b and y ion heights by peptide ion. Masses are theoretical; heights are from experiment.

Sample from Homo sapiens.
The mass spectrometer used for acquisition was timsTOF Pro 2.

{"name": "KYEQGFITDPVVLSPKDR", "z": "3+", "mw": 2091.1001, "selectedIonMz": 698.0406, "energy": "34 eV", "mz": [275.137,292.166,301.666,377.182,407.743,418.241,421.208,433.724,484.248,505.803,515.294,541.761,549.267,563.317,590.288,602.326,606.288,613.841,670.383,715.410,753.357,789.414,814.478,836.457,866.441,913.547,1010.599,1082.515,1226.674,1278.636,1377.705], "intensity": [20,31,59,50,45,21,5,28,13,32,100,28,12,19,61,53,31,6,40,45,14,5,37,35,41,11,18,32,39,5,17], "ann": ["b4++","b2","y5++","b6++","y7++","y3","b3","b7++","b8++","y9++","y4","b9++","b4","y10++","b10++","y5","b5","y11++","y12++","y6","b6","b14++","y7","y15++","b7","y8","y9","b9","y11","b11","b12"]}

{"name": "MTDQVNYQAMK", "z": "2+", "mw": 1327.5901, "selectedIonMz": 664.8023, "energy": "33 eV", "mz": [476.181,477.249,575.249,640.312,754.355,853.424,981.482,1096.509,1197.557], "intensity": [100,38,20,36,77,20,16,16,34], "ann": ["b4","y4","b5","y5","y6","y7","y8","y9","y10"]}

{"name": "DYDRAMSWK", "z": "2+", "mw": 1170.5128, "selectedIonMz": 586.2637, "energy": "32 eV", "mz": [279.098,333.192,420.224,550.226,621.263,752.303,839.335,893.430,1025.415], "intensity": [61,100,62,58,67,17,34,64,17], "ann": ["b2","y2","y3","b4","b5","b6","b7","y7","b8"]}

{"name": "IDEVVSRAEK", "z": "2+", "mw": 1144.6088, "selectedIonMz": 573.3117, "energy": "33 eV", "mz": [229.118,347.193,358.161,590.326,689.394,788.462,917.505,1032.532], "intensity": [65,52,55,100,49,16,29,38], "ann": ["b2","y3","b3","y5","y6","y7","y8","y9"]}

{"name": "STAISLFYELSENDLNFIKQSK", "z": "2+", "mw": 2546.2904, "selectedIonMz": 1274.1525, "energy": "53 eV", "mz": [460.240,490.298,573.324,720.393,864.494,977.578,1012.499,1125.583,1212.615,1335.690,1422.722], "intensity": [16,21,19,32,21,70,16,100,56,56,17], "ann": ["b5","y4","b6","b7","y7","y8","b9","b10","b11","y11","y12"]}

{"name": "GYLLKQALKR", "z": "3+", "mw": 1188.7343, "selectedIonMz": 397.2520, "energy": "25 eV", "mz": [303.214,372.248,416.298,428.790,485.332,487.335,615.394,743.489,856.573], "intensity": [17,42,18,25,19,88,100,39,40], "ann": ["y2","y6++","y3","y7++","y8++","y4","y5","y6","y7"]}

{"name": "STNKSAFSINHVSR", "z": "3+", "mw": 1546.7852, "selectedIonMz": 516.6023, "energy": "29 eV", "mz": [262.151,306.664,361.219,406.722,412.201,431.225,480.257,498.278,515.775,518.257,559.291,589.294,612.321,623.339,725.405,736.362,812.437,823.394,936.479,959.506,1030.543,1117.575], "intensity": [95,81,75,62,31,25,76,75,56,19,36,74,100,51,24,61,85,10,52,10,22,9], "ann": ["y2","y5++","y3","y7++","b8++","b4","y8++","y4","y9++","b5","y10++","b6","y5","y11++","y6","b7","y7","b8","b9","y8","y9","y10"]}

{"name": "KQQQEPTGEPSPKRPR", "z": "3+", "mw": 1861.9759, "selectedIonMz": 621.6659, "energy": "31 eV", "mz": [327.214,419.256,513.278,611.339,653.421,675.860,739.889,803.918,837.505,844.939,867.948,897.442,1023.569,1026.485], "intensity": [41,71,12,100,32,12,13,34,6,35,22,23,12,5], "ann": ["y5++","y7++","b4","y11++","y5","y12++","y13++","y14++","y7","b15++","y15++","b8","y9","b9"]}

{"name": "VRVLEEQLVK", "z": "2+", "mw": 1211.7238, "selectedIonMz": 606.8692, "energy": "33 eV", "mz": [246.181,487.324,597.372,616.366,726.414,854.473,967.557,1066.625], "intensity": [58,89,51,27,56,100,73,22], "ann": ["y2","y4","b5","y5","b6","b7","b8","b9"]}

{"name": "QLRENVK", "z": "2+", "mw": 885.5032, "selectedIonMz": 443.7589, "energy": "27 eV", "mz": [242.150,360.224,398.251,527.294,645.368,740.405,758.452], "intensity": [18,28,9,4,100,16,21], "ann": ["b2","y3","b3","b4","y5","b6","y6"]}

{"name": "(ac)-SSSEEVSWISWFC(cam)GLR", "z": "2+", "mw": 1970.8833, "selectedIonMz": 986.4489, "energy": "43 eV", "mz": [304.114,345.224,433.157,505.255,562.199,652.324,661.268,748.300,838.403,925.435,1038.519,1047.463,1224.598,1311.630,1410.699], "intensity": [46,46,85,10,25,36,25,64,28,100,38,11,21,22,20], "ann": ["b3","y3","b4","y4","b5","y5","b6","b7","y6","y7","y8","b9","y9","y10","y11"]}

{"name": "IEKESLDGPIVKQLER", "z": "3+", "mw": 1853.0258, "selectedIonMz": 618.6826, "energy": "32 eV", "mz": [417.246,577.830,587.304,591.324,634.372,673.399,700.388,719.401,1309.736], "intensity": [55,57,82,100,87,58,40,34,16], "ann": ["y3","y10++","b5","b11++","y11++","y5","b6","b13++","b12"]}

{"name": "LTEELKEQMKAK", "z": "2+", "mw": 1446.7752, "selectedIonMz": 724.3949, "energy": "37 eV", "mz": [344.182,346.245,473.224,477.285,586.308,605.344,714.403,734.387,862.482,971.504,975.566,1102.545,1104.608,1230.640,1233.651,1301.677,1334.698], "intensity": [100,36,20,16,39,75,38,38,61,38,64,36,49,49,93,21,39], "ann": ["b3","y3","b4","y4","b5","y5","b6","y6","y7","b8","y8","b9","y9","b10","y10","b11","y11"]}